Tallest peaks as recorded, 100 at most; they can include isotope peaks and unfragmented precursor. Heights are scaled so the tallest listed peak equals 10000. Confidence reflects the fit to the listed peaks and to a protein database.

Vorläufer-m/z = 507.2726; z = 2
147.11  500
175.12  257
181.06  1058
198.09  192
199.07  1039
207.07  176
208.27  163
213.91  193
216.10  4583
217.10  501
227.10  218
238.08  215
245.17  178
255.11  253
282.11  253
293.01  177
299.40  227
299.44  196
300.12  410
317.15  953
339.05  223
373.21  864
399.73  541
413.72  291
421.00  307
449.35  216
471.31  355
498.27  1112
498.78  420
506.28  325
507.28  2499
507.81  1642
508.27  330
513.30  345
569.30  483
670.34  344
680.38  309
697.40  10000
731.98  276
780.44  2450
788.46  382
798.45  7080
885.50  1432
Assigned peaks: y1 (147.11), b2-H2O (198.09), b2-NH3 (199.07), b2 (216.10), b2 M+1 (217.10), internal PE (227.10), b3-NH3 (300.12), b3 (317.15), y7²⁺ (399.73), y4 (471.31), p-H2O²⁺ (498.27), p²⁺ (507.28), y6-NH3 (680.38), y6 (697.40), y7-H2O (780.44), y7 (798.45)
Interpretation: SQTPERPAK
Conf.: fairly high, 95%
Modifications: none
Calculated monoisotopic mass: 1012.5302 Da
Mass error: +0.5 ppm
Bond coverage: 4 of 8
Observed mass: 1012.531 Da

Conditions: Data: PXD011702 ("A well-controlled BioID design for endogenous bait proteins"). The sample was obtained from Homo sapiens. Sample conditions: strain: HCT116; material: cells; treatment: doxorubicin and biotin; dose: doxorubicin 1 µM; biotin 50 µM; time: 24 h; medium: McCoy's 5A with dialyzed FBS; extract: streptavidin enrichment of biotinylated proteins. Proteolytic enzyme: trypsin. The data come from Q Exactive. Processing: isotope clusters collapsed and converted to charge 1; other peaks left as measured.